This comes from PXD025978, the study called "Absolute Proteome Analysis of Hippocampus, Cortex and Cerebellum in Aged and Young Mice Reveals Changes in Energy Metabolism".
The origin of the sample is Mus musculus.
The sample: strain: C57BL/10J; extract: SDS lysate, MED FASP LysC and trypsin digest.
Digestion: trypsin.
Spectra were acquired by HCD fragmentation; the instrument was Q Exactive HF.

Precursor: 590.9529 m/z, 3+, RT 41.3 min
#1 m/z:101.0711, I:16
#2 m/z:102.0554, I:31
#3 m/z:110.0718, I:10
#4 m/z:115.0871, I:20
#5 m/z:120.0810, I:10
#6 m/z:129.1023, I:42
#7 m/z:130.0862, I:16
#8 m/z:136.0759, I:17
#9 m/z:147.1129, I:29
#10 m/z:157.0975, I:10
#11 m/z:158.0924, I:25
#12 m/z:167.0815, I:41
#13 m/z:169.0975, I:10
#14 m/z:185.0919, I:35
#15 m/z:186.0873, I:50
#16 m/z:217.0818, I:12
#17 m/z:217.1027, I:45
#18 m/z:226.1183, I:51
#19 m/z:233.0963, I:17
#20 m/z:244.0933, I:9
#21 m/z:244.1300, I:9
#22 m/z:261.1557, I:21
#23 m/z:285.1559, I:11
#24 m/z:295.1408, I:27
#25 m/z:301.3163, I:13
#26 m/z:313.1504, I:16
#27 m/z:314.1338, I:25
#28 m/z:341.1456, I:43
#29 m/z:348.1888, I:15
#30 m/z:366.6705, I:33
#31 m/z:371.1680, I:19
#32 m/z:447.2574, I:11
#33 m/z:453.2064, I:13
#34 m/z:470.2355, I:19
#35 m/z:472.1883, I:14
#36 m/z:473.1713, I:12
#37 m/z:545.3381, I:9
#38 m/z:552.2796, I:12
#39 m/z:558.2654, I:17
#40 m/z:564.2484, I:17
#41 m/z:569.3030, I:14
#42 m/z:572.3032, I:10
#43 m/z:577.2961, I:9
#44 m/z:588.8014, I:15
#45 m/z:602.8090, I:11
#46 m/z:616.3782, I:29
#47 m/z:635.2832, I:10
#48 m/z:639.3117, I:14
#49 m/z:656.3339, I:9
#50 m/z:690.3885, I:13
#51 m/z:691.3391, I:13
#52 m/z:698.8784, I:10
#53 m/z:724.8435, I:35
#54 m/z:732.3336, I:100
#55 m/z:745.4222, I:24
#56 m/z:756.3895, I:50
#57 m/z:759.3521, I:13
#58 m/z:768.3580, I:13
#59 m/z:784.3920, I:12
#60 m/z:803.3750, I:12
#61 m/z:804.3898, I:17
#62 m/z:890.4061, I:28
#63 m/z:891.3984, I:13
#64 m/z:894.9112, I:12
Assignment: NAGQVVSPQSAPACAENK
Est. probability: 99%
Mods: none
Calculated mass: 1769.8366 Da
Precursor error: +0.1 ppm
Explained intensity: 47%
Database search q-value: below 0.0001
Observed mass: 1769.837 Da
Fragment annotation: 147.11 = y1, 261.16 = y2, 564.25 = y5, 635.28 = y6, 732.33 = y7, 366.67 = y7++, 803.38 = y8, 890.41 = y9, 558.27 = y11++, 186.09 = b2, 371.17 = b4, 470.24 = b5, 569.30 = b6, 656.33 = b7, 129.10 = y1-H2O, 130.09 = y1-NH3, 244.13 = y2-NH3, 453.21 = b5-NH3, 552.28 = b6-NH3, 639.31 = b7-NH3, 158.09 = a2, 285.16 = int GQV, 295.14 = int SPQ-H2O, 313.15 = int SPQ, 472.19 = int PACAE, 101.07 = Q immonium, 102.06 = E immonium